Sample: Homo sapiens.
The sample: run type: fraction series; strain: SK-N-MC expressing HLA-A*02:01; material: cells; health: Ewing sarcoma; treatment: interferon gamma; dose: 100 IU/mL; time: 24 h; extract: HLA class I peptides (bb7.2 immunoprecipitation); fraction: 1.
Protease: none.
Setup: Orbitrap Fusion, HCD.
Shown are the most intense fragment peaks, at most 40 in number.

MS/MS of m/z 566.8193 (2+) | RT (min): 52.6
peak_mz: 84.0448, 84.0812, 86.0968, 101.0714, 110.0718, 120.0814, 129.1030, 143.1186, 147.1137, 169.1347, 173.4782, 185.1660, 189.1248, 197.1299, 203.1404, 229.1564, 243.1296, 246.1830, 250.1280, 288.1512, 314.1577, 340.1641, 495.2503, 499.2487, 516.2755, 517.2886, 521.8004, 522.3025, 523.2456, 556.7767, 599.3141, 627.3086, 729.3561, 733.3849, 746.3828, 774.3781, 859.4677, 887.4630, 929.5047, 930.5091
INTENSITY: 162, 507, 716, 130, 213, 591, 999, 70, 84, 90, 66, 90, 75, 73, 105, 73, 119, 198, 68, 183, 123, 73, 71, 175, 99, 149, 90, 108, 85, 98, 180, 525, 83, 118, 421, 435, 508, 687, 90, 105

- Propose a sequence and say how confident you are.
  RMPNQFLKV (very high, 99%)

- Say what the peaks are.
  84.04 -> imm(Q-NH3) | 84.08 -> imm(K-NH3) | 86.10 -> imm(L/I) | 101.07 -> imm(Q) | 120.08 -> imm(F) | 229.16 -> y2-NH3 | 246.18 -> y2 | 250.13 -> b4 2+ | 288.15 -> b2 | 314.16 -> b5 2+ | 340.16 -> int. PNQ | 499.25 -> b4 | 599.31 -> a5 | 627.31 -> b5 | 746.38 -> a6 | 774.38 -> b6 | 859.47 -> a7 | 887.46 -> b7

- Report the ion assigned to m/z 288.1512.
  The peak at m/z 288.1512 is assigned to b2, which represents the first 2 residues (RM), charge 1+.

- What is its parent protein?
  Ryanodine receptor 2 (RYR2, Q92736), residues 1598 to 1606.

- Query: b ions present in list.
  b2, b4, b5, b6 and b7.

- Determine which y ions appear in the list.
  y2.